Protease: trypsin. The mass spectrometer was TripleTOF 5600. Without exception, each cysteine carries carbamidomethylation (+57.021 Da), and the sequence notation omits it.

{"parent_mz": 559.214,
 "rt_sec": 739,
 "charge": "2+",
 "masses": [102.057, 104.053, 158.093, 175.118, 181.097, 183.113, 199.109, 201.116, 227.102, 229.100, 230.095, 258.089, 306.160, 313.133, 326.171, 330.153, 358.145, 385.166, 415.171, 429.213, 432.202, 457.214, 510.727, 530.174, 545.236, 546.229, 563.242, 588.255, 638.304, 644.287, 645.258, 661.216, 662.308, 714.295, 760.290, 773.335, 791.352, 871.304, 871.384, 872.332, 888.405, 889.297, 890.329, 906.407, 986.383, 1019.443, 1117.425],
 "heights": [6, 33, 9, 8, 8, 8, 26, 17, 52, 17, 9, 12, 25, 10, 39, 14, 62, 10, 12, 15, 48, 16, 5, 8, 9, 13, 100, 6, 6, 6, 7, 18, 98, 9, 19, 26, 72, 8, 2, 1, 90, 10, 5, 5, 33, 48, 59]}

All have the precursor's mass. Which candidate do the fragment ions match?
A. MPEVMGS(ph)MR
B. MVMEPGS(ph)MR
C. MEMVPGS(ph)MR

A

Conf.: 0.99
Peak annotations: 175.118 is y1, 306.160 is y2, 530.174 is y4, 661.216 is y5, 760.290 is y6, 986.383 is y8, 229.100 is b2, 358.145 is b3, 457.214 is b4, 588.255 is b5, 158.093 is y1-17, 432.202 is y4-98, 563.242 is y5-98, 662.308 is y6-98, 791.352 is y7-98, 871.304 is y7-18, 888.405 is y8-98, 714.295 is b7-98, 330.153 is a3, 429.213 is a4, 1117.425 is precursor, 199.109 is int PE-28, 227.102 is int PE, 326.171 is int PEV, 102.057 is imm E, 104.053 is imm M